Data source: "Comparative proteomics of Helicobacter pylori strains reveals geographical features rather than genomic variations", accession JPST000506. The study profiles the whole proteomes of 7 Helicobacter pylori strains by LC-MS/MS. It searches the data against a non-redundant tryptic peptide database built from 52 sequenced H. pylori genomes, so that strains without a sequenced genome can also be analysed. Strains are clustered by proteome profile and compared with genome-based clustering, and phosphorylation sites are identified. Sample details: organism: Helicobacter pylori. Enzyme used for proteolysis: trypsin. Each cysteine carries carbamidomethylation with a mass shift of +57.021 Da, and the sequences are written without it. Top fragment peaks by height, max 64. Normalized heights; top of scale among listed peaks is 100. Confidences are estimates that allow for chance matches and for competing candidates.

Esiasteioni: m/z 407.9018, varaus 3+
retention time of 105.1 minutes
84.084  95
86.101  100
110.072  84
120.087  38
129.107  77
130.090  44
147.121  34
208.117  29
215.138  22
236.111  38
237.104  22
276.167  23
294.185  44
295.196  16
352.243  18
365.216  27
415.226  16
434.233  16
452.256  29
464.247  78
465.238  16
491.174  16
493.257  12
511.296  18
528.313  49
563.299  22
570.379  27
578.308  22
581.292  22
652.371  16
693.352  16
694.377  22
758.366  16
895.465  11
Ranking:
1. KQISALESAFK (confident)
Calculated mass: 1220.6765 Da | Precursor error: +5.8 ppm | Intensity explained: 26% | Cleavages seen: 5 of 10 | Source protein: DNA topoisomerase 1 (topA, P55991) | Precursor neutral mass: 1220.684 Da
Interpreted peaks:
- y2, 294.185
- y3, 365.216
- y4, 452.256
- y5, 581.292
- y6, 694.377
- b5, 528.313
- y1-NH3, 130.090
- y2-H2O, 276.167
- y4-H2O, 434.233
- b5-NH3, 511.296